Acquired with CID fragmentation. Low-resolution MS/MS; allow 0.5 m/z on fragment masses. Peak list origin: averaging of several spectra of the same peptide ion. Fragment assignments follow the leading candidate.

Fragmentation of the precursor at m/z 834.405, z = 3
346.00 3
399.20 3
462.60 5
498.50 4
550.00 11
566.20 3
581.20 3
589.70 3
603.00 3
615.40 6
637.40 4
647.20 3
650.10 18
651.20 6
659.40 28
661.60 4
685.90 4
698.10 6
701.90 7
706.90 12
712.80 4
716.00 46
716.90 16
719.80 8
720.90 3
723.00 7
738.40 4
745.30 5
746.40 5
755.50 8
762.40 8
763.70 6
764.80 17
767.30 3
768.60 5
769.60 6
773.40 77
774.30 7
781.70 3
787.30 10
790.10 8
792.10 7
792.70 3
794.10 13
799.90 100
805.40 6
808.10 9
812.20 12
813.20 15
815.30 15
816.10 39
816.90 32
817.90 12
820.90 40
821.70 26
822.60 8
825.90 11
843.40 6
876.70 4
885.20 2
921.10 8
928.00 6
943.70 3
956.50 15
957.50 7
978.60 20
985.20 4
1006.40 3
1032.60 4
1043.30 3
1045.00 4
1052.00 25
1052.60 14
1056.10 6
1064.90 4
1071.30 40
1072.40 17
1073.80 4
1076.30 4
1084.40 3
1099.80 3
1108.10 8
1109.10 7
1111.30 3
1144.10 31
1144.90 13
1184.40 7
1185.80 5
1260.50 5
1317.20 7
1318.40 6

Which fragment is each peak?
[(773.40, "b15^2"), (716.00, "b14^2"), (1071.30, "y9"), (820.90, "b16-H2O^2"), (1144.10, "y21^2"), (659.40, "b13^2"), (1052.00, "y19^2"), (978.60, "y18^2"), (1072.40, "y9 iso1"), (956.50, "y8"), (706.90, "b14-H2O^2"), (921.10, "y17^2"), (957.50, "y8 iso1"), (843.40, "y7"), (399.20, "b4")]

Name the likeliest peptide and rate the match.
  LTALFDSC(cam)HSGGALDLPFTYSTK	secure, 99%